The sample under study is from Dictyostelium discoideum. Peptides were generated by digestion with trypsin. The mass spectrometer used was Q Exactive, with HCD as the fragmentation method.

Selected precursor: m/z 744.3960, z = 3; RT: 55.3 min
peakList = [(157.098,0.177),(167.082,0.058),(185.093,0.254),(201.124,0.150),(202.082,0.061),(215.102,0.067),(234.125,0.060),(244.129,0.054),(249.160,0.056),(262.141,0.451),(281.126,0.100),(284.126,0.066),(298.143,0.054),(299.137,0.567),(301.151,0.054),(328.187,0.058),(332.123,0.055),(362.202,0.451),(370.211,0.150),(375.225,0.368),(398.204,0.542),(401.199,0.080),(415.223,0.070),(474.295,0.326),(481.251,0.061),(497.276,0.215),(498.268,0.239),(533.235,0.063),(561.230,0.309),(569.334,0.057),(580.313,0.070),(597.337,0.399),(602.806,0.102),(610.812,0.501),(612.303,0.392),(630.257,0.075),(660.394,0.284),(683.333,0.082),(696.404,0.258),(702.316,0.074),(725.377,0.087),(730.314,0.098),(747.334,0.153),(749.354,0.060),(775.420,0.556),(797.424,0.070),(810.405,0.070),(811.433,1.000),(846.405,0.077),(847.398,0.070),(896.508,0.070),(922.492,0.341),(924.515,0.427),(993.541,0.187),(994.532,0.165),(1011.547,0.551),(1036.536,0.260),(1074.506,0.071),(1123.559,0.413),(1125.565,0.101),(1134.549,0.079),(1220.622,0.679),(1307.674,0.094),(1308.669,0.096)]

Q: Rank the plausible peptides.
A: KAPSNVVDLSPSNFDSVVLDK
Estimated confidence: very strong, 99%
Runners-up: -

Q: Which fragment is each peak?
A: y_2 +DK (262.141), y_3 +L (375.225), y_4 +V (474.295), y_6 +SV (660.394), y_7 +D (775.420), y_8 +F (922.492), y_9 +N (1036.536), y_10 +S (1123.559), y_11 +P (1220.622), y_11^2+ (610.812), b_5 (498.268), b_6 +V (597.337), b_7 +V (696.404), b_8 +D (811.433), b_9 +L (924.515), b_10 +S (1011.547), y_2-H2O (244.129), b_6-NH3 (580.313), b_10-H2O (993.541), b_10-NH3 (994.532), b_10-H2O^2+ (497.276), internal PS-CO (157.098), internal PS-H2O (167.082), internal PS (185.093), internal LS (201.124), internal SN (202.082), internal VD (215.102), internal PSN-H2O (281.126), internal PSN (299.137), internal SNV (301.151), internal VDL (328.187), internal PSNV (398.204), internal VDLS (415.223), internal PSNFD (561.230), internal PSNVVD (612.303)